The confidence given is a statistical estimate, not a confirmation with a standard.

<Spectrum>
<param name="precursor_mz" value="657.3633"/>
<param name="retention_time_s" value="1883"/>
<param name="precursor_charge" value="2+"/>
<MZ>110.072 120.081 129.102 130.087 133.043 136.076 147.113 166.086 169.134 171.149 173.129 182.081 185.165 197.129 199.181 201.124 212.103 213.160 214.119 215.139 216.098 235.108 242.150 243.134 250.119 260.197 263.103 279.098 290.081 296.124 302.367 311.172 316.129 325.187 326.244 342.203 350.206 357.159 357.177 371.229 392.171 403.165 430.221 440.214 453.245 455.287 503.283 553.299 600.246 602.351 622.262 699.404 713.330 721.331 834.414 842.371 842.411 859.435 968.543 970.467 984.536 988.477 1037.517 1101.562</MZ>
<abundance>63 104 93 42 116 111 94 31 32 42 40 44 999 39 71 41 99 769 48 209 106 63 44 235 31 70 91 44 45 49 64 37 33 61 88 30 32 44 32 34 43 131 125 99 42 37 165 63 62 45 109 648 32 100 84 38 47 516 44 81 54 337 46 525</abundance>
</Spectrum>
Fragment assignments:
mz,ion
147.113,y1+
260.197,y2+
503.283,y4+
602.351,y5+
699.404,y6+
350.206,y6++
859.435,y7+
430.221,y7++
988.477,y8+
1101.562,y9+
213.160,b2+
326.244,b3+
455.287,b4+
129.102,y1-H2O+
130.087,y1-NH3+
371.229,y3-H2O+
842.411,y7-NH3+
970.467,y8-H2O+
185.165,a2+
169.134,internal-PV-CO
197.129,internal-PV
214.119,internal-VN
215.139,internal-LE-CO
243.134,internal-LE
290.081,internal-EC(cam)
311.172,internal-PVN
342.203,internal-VLE
357.159,internal-C(cam)PV
357.177,internal-NEL
403.165,internal-LEC(cam)
440.214,internal-PVNE
553.299,internal-PVNEL
133.043,immonium C(cam)
Possible sequences:
1. LVLEC(cam)PVNELK, probability 99%
Modifications: carbamidomethylation on C5; Molecular formula: C58H100N14O18S; Precursor error: +4.5 ppm; Bonds covered: 8 of 10; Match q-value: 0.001; Neutral mass: 1312.712 Da; Order not fixed by the main ion series: L1-V2, N8-E9

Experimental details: The sample comes from Legionella pneumophila. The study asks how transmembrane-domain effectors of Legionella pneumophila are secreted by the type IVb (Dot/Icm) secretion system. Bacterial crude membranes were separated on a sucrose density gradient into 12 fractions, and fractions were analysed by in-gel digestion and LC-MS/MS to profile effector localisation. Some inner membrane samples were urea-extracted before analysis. Proteins were proteolysed with trypsin. Run on Q Exactive, fragmented with HCD.